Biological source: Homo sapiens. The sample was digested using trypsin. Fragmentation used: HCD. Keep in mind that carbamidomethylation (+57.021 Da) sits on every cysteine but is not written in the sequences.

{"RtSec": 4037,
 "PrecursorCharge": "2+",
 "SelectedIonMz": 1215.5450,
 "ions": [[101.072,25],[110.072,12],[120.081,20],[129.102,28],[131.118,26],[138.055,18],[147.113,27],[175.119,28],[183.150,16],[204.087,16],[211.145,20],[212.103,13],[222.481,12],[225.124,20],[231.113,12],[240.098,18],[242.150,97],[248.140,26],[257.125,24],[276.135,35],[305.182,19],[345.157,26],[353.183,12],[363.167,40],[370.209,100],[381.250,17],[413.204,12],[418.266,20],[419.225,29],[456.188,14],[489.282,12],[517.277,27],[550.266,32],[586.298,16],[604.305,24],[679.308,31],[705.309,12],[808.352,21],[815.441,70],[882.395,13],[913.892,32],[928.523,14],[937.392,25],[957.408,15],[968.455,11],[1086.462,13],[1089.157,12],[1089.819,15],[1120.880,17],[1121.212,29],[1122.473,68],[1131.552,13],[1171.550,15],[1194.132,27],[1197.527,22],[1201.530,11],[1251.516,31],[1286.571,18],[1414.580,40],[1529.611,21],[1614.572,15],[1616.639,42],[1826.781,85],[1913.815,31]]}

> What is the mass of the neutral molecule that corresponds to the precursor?
2429.075 Da, where the mass equals 2 times (m/z − 1.00728).

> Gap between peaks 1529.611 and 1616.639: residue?
Here the gap is 87.028, a match for serine (S) with its residue mass of 87.032.

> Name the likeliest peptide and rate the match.
LQQFSPLSDYEGQEEEMNGTK
Chance of being right: 0.99

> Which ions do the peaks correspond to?
147.113 -> y1+ | 305.182 -> y3+ | 419.225 -> y4+ | 550.266 -> y5+ | 679.308 -> y6+ | 808.352 -> y7+ | 937.392 -> y8+ | 1122.473 -> y10+ | 1251.516 -> y11+ | 1414.580 -> y12+ | 1529.611 -> y13+ | 1616.639 -> y14+ | 1826.781 -> y16+ | 913.892 -> y16++ | 1913.815 -> y17+ | 957.408 -> y17++ | 242.150 -> b2+ | 370.209 -> b3+ | 517.277 -> b4+ | 604.305 -> b5+ | 129.102 -> y1-H2O+ | 1086.462 -> y19-NH3++ | 225.124 -> b2-NH3+ | 353.183 -> b3-NH3+ | 586.298 -> b5-H2O+ | 489.282 -> a4+ | 183.150 -> PL-CO internal | 211.145 -> PL internal | 248.140 -> QF-CO internal | 257.125 -> QQ internal | 276.135 -> QF internal | 345.157 -> QFS-H2O internal | 363.167 -> QFS internal | 413.204 -> PLSD internal | 705.309 -> PLSDYE internal | 101.072 -> imm Q | 120.081 -> imm F

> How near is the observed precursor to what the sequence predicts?
The m/z should be 1215.5419 in theory, so the error is +2.5 ppm.

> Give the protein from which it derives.
Protein TASOR (TASOR, Q9UK61), residues 629 to 649.

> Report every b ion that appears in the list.
b2, b3, b4 and b5.

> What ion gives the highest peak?
The m/z 370.209 peak is b3+, meaning the first 3 residues (LQQ), charge 1+.